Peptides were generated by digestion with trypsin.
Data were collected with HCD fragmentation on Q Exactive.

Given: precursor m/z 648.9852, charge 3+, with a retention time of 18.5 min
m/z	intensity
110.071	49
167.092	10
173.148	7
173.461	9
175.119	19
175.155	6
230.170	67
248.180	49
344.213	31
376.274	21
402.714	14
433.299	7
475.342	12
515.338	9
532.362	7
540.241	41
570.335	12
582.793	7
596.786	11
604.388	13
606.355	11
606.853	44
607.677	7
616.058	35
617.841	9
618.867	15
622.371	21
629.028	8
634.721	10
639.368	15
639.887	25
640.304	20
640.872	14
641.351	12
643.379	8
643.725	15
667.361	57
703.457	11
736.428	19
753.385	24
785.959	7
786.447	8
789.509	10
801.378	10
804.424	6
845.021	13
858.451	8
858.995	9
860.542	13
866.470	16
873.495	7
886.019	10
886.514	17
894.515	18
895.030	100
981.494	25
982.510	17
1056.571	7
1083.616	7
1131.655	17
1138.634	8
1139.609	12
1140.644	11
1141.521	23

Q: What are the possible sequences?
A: [+229.1629]-NPPEHC[+57.0215]DLISQSYR - 99%

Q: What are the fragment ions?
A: Imm-H (110.071) | y1 (175.119) | whole tag (230.170) | b1 (344.213) | b5++ (402.714) | b7++ (540.241) | b8++ (596.786) | a4 (639.368) | y5 (640.304) | b4 (667.361) | y6 (753.385) | y13++ (801.378) | b5 (804.424) | y7 (866.470) | y8 (981.494) | y9 (1141.521)

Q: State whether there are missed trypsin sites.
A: There are none.

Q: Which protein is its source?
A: Methionine--tRNA ligase, chloroplastic/mitochondrial (OVA1, Q9M2T9), residues 132 to 145; the same sequence is also encoded elsewhere (other genes: 3).

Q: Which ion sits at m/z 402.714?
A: The peak at m/z 402.714 comes from b5++, that is, the first 5 residues (NPPEH), charge 2+.

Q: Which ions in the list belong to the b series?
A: b1, b4, b5, b7 and b8.